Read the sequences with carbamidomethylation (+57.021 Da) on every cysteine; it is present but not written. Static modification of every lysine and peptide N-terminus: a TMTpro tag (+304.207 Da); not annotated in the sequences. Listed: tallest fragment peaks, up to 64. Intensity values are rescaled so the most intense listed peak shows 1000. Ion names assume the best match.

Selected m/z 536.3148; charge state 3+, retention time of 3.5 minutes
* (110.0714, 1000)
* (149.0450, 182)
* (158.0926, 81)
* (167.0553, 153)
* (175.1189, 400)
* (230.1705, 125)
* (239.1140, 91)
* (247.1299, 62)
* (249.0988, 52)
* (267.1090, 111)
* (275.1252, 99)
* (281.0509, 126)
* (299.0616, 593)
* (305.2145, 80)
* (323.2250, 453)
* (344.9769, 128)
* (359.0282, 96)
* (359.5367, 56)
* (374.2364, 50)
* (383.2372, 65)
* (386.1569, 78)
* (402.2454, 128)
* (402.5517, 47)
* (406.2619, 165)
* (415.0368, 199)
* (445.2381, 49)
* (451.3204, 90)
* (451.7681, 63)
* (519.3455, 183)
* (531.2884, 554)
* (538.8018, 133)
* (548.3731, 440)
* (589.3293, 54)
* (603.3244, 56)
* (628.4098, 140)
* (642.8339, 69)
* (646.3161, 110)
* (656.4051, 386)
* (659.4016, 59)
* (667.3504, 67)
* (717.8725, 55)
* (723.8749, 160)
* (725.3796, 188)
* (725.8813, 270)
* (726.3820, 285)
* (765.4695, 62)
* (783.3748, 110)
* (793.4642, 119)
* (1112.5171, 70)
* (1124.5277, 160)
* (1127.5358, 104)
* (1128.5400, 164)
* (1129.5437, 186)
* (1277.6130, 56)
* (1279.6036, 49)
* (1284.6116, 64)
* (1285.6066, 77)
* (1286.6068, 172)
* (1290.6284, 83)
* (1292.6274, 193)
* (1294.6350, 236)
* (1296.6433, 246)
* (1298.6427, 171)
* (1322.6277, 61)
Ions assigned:
m/z 451.3204: y1
m/z 548.3731: y2
m/z 406.2619: b1
m/z 519.3455: b2
m/z 656.4051: b3
m/z 793.4642: b4
m/z 659.4016: y3-H2O
m/z 628.4098: a3
m/z 765.4695: a4
m/z 110.0714: imm. H
m/z 305.2145: cleaved tag
Candidates:
- TIHHHEPK (confident)
Elemental formula: C60[13C]14H117N17[15N]4O18 | Theoretical neutral mass: 1605.9237 Da | Explained intensity: 26% | Cleavages seen: 6 of 7 | From protein: AT-rich interactive domain-containing protein 4A (Arid4a, F8VPQ2) | Precursor neutral mass: 1605.923 Da | Stretches of unproven order: H5-E6

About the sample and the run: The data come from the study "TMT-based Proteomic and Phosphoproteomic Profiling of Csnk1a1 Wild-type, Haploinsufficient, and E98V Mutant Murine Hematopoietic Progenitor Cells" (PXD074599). Sample source (organism): Mus musculus. Sample conditions: material: hematopoietic progenitor cells; extract: total proteome; mixed genotypes: Csnk1a1 wild type, heterozygous floxed, haploinsufficient, E98V mutant; fraction: 28. The proteins had been digested by trypsin. MS/MS on Orbitrap Exploris 480, fragmentation by HCD.